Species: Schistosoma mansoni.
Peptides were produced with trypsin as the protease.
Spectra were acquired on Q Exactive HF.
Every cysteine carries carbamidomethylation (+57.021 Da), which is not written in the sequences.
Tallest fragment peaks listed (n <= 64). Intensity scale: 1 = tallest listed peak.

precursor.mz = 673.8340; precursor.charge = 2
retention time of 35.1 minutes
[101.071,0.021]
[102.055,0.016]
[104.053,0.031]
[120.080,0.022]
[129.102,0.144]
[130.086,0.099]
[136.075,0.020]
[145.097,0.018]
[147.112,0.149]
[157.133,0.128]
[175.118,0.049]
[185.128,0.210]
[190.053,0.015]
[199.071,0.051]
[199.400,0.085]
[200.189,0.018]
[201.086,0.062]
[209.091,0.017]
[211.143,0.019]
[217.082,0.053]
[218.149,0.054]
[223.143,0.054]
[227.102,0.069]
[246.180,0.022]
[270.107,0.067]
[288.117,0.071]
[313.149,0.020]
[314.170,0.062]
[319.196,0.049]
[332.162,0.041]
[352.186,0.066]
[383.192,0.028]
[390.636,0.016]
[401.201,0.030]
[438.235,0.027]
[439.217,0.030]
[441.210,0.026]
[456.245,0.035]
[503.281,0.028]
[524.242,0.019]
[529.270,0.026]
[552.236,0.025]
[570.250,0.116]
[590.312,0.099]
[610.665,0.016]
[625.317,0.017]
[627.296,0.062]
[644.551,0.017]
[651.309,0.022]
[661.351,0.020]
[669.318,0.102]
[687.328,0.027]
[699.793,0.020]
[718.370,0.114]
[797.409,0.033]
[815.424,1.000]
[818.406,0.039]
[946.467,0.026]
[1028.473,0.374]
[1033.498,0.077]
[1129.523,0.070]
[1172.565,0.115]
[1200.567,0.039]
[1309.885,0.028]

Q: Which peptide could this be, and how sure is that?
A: LAESMPGASGAEVK, probability 99%

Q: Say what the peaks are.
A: 102.055 [immonium E]; 104.053 [immonium M]; 129.102 [y1-H2O]; 130.086 [y1-NH3]; 147.112 [y1]; 157.133 [a2]; 185.128 [b2]; 199.071 [internal ES-H2O]; 201.086 [internal AE]; 217.082 [internal ES]; 246.180 [y2]; 270.107 [internal AES-H2O]; 288.117 [internal AES]; 313.149 [internal PGAS]; 314.170 [b3]; 383.192 [b4-H2O]; 401.201 [b4]; 441.210 [internal PGASGA]; 503.281 [y5]; 590.312 [y6]; 661.351 [y7]; 718.370 [y8]; 797.409 [y9-H2O]; 815.424 [y9]; 946.467 [y10]; 1033.498 [y11]; 1172.565 [a13]; 1200.567 [b13]

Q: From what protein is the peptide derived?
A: 26S proteasome regulatory subunit 8 (A0A3Q0KKA3), residues 371 to 384; the same sequence is also encoded elsewhere (other genes: 1).